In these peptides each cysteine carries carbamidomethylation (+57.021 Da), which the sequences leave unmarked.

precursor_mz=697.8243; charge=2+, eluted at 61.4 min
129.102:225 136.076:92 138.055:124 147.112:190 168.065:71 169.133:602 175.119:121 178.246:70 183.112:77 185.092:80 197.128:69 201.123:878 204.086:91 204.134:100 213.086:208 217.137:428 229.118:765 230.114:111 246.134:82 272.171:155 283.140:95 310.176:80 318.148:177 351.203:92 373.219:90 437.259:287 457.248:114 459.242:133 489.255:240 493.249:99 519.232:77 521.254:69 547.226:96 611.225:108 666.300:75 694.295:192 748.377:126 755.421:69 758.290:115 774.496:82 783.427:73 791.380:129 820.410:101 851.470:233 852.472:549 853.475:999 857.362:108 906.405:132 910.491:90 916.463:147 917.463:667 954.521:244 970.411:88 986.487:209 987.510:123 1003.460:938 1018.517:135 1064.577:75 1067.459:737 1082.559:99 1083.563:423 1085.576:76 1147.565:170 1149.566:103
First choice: DLVPDM(ox)NHFYK (confidence 0.99)
Modifications: oxidation on M6; Error: +0.3 ppm; Residues whose order the peaks leave open: D1-L2, D5-H8
Fragment matches:
129.102 225 y1-H2O
136.076 92 immonium Y
138.055 124 none
147.112 190 y1
168.065 71 none
169.133 602 none
175.119 121 none
178.246 70 none
183.112 77 none
185.092 80 none
197.128 69 none
201.123 878 a2
204.086 91 none
204.134 100 none
213.086 208 none
217.137 428 none
229.118 765 b2
230.114 111 none
246.134 82 none
272.171 155 none
283.140 95 none
310.176 80 y2
318.148 177 none
351.203 92 none
373.219 90 none
437.259 287 none
457.248 114 y3
459.242 133 none
489.255 240 none
493.249 99 none
519.232 77 none
521.254 69 none
547.226 96 none
611.225 108 int. PDM(ox)NH
666.300 75 none
694.295 192 none
748.377 126 none
755.421 69 none
758.290 115 int. PDM(ox)NHF
774.496 82 none
783.427 73 none
791.380 129 y6-CH4SO
820.410 101 none
851.470 233 none
852.472 549 none
853.475 999 none
857.362 108 none
906.405 132 y7-CH4SO
910.491 90 none
916.463 147 none
917.463 667 none
954.521 244 none
970.411 88 y7
986.487 209 none
987.510 123 none
1003.460 938 y8-CH4SO
1018.517 135 none
1064.577 75 none
1067.459 737 y8
1082.559 99 none
1083.563 423 none
1085.576 76 none
1147.565 170 none
1149.566 103 none

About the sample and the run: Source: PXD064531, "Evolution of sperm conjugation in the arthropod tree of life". Sample details: organism: Cuerna striata; material: spermatostyles (pooled from several males); extract: SDS-PAGE gel slice, in-gel tryptic digest; fraction: gel slice 3. The digest was prepared with trypsin. Instrument | Orbitrap Fusion Lumos.